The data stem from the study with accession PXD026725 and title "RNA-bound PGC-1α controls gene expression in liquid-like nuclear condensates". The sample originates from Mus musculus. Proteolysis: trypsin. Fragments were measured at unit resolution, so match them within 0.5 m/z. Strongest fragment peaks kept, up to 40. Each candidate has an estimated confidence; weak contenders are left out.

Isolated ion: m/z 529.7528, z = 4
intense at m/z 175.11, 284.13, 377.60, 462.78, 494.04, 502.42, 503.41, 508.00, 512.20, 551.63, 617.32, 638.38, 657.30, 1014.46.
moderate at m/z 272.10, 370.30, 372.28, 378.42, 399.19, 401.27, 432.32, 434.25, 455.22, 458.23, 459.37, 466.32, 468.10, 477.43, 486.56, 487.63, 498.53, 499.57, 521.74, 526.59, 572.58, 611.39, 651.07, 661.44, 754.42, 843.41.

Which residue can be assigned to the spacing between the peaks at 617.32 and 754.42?
The difference is 137.10, which corresponds to histidine (H), residue mass 137.06.

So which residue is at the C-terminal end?
Arginine [R].

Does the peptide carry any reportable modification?
No, none to report.

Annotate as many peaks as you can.
175.11 is y1, 432.32 is y4, 617.32 is y6, 754.42 is y7, 459.37 is y8++, 1014.46 is y9, 508.00 is y9++, 462.78 is y12+++, 638.38 is y16+++, 657.30 is y17+++, 272.10 is y2-H2O, 551.63 is y14+++ or b9++

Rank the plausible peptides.
#1 FGFLHEEELPYHNAAADR [99%]

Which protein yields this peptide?
USP6 N-terminal-like protein (Usp6nl, Q80XC3), residues 48 to 65.

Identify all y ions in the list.
y1, y4, y6, y7, y8, y9, y12, y16 and y17.

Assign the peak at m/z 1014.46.
Peak m/z 1014.46 -> y9: the last 9 residues (PYHNAAADR), charge 1+.

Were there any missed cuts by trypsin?
None were missed.